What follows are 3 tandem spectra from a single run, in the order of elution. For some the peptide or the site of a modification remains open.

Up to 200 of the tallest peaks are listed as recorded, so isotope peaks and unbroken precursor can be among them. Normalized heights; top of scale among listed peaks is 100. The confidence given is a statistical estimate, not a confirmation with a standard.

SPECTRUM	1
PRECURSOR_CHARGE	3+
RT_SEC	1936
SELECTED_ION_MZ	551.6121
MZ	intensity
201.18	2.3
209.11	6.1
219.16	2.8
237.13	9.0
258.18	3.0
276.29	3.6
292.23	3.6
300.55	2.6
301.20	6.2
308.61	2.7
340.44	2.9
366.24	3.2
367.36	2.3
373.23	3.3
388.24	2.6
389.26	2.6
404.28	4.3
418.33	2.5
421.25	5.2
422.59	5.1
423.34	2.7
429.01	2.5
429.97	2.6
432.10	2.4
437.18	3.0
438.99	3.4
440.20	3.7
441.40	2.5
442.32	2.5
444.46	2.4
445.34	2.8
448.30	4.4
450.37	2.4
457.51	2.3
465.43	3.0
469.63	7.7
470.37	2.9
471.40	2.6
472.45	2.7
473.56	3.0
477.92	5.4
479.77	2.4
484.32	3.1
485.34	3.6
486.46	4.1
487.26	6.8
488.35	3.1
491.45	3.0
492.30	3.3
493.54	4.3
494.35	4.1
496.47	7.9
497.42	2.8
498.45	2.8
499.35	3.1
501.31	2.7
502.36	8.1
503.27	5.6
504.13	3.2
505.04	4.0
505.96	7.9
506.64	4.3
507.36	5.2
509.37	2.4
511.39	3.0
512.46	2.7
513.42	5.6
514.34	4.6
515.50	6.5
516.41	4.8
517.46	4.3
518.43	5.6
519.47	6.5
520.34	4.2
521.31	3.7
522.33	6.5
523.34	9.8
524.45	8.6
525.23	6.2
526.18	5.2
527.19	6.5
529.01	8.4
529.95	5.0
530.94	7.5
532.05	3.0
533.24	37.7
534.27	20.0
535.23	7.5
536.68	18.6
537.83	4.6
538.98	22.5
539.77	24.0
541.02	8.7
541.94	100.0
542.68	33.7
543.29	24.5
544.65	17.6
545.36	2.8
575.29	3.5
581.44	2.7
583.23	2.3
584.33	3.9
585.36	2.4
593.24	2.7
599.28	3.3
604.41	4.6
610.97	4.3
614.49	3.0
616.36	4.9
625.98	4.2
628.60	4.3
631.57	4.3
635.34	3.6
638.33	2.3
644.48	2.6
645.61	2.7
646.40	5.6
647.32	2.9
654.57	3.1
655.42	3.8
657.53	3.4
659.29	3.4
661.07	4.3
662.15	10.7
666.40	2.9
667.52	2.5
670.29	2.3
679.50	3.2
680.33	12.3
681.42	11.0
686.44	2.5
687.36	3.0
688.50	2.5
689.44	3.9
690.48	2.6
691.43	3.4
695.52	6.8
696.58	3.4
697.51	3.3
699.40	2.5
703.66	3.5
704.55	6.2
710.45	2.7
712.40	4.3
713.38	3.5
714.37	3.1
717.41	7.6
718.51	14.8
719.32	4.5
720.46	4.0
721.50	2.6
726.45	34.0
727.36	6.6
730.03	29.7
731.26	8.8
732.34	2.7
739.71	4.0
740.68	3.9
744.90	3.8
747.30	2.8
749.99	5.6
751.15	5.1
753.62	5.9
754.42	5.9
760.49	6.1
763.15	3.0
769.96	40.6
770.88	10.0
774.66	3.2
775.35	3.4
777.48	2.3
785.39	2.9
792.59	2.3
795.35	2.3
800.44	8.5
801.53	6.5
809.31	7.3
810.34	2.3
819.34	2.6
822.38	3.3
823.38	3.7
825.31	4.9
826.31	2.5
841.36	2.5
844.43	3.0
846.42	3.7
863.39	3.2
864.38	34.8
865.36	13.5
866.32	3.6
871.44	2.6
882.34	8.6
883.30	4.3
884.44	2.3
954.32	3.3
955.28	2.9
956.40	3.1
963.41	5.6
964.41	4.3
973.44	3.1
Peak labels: -
What it could be: no reliable match

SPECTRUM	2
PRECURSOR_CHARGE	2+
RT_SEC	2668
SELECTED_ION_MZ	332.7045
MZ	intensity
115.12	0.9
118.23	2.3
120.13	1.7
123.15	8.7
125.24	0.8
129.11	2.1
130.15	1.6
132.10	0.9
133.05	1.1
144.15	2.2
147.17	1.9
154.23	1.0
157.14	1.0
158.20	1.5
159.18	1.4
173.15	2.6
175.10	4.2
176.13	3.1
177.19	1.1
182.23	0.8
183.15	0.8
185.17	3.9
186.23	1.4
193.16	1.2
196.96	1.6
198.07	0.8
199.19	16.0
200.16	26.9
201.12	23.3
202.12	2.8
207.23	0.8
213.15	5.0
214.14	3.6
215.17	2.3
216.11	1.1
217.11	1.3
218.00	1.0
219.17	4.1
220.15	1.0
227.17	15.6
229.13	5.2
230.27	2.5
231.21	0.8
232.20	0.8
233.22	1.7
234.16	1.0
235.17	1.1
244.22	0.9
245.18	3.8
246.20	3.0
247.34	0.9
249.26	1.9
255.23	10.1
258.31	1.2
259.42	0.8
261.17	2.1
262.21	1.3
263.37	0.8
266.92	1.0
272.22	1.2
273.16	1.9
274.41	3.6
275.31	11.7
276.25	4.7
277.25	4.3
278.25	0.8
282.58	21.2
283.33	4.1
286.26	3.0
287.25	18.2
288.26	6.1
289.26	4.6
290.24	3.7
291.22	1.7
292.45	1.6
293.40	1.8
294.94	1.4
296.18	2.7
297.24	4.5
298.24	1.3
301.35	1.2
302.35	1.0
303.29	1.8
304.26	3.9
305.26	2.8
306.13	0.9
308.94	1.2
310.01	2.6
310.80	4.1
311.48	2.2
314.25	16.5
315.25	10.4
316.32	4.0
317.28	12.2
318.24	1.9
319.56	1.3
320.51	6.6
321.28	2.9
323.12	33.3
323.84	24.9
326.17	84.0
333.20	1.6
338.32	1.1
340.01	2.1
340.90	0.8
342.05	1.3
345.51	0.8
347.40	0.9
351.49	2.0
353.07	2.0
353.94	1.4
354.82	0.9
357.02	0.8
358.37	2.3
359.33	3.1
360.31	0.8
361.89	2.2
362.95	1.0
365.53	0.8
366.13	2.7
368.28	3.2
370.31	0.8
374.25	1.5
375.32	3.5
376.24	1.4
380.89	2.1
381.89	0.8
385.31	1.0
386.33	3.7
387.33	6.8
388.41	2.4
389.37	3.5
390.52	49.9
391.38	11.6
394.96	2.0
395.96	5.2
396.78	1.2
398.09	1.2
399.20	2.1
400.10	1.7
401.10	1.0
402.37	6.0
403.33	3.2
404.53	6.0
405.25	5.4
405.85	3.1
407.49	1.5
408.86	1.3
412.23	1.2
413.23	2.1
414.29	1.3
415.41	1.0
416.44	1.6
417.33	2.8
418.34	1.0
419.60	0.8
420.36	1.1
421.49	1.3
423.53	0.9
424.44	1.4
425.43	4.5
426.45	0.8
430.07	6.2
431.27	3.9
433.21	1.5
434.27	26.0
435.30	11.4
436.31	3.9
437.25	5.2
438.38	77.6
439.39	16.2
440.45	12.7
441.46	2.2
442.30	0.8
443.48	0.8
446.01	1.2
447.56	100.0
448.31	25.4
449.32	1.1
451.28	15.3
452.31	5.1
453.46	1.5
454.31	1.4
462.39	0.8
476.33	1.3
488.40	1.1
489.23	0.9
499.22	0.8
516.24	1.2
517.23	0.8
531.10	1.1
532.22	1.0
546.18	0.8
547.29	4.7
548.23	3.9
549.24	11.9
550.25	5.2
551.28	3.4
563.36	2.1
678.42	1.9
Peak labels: -
What it could be: none found

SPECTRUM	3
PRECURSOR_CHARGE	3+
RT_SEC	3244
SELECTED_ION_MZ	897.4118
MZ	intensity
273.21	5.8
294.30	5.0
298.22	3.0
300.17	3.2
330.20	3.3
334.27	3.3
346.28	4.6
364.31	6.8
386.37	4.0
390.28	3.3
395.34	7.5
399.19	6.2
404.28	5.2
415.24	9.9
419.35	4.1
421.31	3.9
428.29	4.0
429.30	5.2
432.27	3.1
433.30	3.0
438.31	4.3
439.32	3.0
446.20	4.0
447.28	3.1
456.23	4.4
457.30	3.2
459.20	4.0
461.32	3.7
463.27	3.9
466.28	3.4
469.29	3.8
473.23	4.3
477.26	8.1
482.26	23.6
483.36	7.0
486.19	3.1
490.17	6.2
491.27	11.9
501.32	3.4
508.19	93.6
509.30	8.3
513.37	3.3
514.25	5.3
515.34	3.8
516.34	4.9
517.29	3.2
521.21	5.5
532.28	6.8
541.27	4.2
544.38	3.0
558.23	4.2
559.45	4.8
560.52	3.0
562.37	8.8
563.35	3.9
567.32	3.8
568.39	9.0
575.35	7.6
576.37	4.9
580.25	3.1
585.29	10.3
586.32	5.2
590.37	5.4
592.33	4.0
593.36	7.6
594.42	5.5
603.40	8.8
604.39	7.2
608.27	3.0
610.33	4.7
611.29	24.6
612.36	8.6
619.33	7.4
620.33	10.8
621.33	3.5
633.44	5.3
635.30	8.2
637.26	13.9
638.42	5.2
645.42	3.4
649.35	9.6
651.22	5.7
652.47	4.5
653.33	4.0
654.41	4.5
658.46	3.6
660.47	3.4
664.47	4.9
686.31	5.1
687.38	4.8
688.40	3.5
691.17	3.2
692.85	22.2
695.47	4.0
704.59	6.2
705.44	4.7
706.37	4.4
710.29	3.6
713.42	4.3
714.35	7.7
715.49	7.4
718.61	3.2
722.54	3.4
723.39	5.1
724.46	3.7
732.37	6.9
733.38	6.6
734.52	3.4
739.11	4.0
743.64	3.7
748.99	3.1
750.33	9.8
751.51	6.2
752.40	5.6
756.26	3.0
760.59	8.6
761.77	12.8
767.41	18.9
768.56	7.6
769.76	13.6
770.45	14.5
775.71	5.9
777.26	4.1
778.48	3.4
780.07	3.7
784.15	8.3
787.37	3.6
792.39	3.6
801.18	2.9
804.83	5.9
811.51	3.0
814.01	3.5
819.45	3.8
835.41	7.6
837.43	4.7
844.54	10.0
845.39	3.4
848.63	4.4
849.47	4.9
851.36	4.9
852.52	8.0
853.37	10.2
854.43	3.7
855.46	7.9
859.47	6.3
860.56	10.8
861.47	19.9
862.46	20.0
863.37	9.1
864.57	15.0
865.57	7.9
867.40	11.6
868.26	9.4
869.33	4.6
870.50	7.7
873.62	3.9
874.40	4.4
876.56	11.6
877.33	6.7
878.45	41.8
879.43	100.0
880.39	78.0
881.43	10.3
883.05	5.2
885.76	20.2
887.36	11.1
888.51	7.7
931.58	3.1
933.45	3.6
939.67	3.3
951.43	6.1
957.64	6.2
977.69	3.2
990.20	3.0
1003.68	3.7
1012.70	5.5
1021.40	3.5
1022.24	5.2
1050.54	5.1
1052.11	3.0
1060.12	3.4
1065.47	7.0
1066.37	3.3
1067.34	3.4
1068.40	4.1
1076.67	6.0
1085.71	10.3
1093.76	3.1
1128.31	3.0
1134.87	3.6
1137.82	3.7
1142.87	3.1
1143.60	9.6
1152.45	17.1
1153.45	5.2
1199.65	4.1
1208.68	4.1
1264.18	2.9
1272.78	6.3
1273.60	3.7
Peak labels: y4 = 521.21, y5 = 592.33, y6 = 649.35, b16++ = 769.76, b18-H2O++ = 861.47, y8 = 864.57, y8 isotope = 865.57, b10 = 887.36, b10 isotope = 888.51, y9 = 951.43, y10 = 1065.47, y10 isotope = 1066.37, b23++ = 1085.71, y11 = 1152.45, y11 isotope = 1153.45
What it could be:
* SGPGGPHSPLYSSSNLSNSSQGADMQK (95%)

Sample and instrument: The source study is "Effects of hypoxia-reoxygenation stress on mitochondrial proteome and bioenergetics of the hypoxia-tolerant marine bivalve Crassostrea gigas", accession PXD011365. In terms of species, the sample is from Magallana gigas. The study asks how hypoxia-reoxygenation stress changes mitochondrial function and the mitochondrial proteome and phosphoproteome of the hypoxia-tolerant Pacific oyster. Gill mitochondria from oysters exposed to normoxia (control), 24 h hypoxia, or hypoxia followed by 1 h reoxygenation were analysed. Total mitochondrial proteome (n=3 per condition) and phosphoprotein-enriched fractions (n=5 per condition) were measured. The sample: material: gill mitochondria; extract: phosphoprotein-enriched mitochondrial proteins. The proteins had been digested by trypsin. Fragmentation was done with CID. Fragments were measured at unit resolution, so match them within 0.5 m/z.